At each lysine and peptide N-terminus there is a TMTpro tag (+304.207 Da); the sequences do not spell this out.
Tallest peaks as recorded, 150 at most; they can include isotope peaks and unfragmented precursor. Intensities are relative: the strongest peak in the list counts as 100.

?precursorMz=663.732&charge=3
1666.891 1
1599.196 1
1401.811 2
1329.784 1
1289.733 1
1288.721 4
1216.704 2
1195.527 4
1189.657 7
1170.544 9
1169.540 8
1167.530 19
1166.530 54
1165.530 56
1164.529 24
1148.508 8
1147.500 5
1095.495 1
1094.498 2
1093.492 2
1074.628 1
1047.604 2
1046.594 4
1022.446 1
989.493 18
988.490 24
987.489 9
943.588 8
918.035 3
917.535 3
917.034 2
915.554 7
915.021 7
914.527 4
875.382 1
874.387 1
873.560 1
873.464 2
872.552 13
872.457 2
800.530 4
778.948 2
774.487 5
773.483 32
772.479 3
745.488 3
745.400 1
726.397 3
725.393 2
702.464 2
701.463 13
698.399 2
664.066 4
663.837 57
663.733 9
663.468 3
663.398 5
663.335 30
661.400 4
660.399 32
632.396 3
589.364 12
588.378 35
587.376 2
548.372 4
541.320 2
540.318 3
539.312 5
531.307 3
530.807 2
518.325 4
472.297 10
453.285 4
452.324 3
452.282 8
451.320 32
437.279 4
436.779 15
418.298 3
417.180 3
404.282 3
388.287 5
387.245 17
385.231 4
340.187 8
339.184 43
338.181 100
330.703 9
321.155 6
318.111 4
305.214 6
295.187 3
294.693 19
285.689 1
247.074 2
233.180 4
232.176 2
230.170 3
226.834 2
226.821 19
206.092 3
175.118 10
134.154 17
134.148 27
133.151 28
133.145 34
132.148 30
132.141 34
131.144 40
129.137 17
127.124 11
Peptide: VNAALVAMDVIHK
Chance of being right: 99%
Modified residues: only the fixed ones; Chemical formula: C77[13C]14H155N19[15N]4O23S; Calculated mass: 1988.1738 Da; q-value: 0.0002; Source protein: Putative MTA/SAH nucleosidase (Bd0846, Q6MPK6); Residues: 30-42; Protein's organism: Bdellovibrio bacteriovorus; Precursor neutral mass: 1988.174 Da
Fragment assignments: 127.124 = reporter ion; 129.137 = reporter ion; 131.144 = reporter ion; 132.141 = reporter ion; 132.148 = reporter ion; 133.145 = reporter ion; 133.151 = reporter ion; 134.148 = reporter ion; 134.154 = reporter ion; 294.693 = y2++; 305.214 = whole tag; 318.111 = AMD internal; 404.282 = b1; 417.180 = VAMD internal; 451.320 = y1; 452.324 = y1 13C; 518.325 = b2; 588.378 = y2; 589.364 = b3; 660.399 = b4; 661.400 = b4 13C; 663.733 = p+++; 664.066 = p+++ 13C; 701.463 = y3; 702.464 = y3 13C; 745.488 = a5; 773.483 = b5; 774.487 = b5 13C; 800.530 = y4; 872.552 = b6; 873.560 = b6 13C; 915.554 = y5; 943.588 = b7; 1046.594 = y6; 1047.604 = y6 13C; 1074.628 = b8; 1189.657 = b9; 1216.704 = y8; 1288.721 = b10; 1289.733 = b10 13C; 1329.784 = y9; 1401.811 = b11

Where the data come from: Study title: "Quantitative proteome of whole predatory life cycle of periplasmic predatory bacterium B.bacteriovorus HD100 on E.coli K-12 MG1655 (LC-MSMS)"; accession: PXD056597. Sampled organism(s): Bdellovibrio bacteriovorus HD100. Sample details: strain: HD100 and K-12 MG1655; material: cell pellet; genotype: wild type; medium: Ca/HEPES buffer. Proteolysis was carried out with trypsin. Spectrometer: Orbitrap Fusion Lumos.